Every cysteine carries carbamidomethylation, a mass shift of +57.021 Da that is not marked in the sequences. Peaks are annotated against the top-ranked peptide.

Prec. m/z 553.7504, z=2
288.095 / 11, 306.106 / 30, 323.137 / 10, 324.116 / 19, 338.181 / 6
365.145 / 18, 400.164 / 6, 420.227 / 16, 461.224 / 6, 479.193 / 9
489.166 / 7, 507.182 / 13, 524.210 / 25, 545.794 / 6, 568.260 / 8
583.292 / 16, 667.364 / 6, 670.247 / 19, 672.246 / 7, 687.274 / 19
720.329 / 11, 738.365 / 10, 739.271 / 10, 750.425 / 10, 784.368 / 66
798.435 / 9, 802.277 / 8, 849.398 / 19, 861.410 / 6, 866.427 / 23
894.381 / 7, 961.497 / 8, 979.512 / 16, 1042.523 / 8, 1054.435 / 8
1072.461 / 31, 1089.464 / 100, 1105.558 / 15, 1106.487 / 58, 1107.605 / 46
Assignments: b3-17 (306.106), b3 (323.137), internal-SNY (365.145), y3 (420.227), b5-17 (507.182), b5 (524.210), y4 (583.292), b6-17 (670.247), b6 (687.274), y6 (784.368)
Putative peptide: NPE[Dehydrated]SNYCLK
ID confidence: 25%
Close rivals: none close
Observed mass: 1105.486 Da

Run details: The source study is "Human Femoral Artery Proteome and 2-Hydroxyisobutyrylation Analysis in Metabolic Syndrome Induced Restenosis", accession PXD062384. The sample material stems from Homo sapiens. Peptides were generated by digestion with trypsin. Instrument used: timsTOF Pro. Note that fragments of known charge are reported as if singly charged.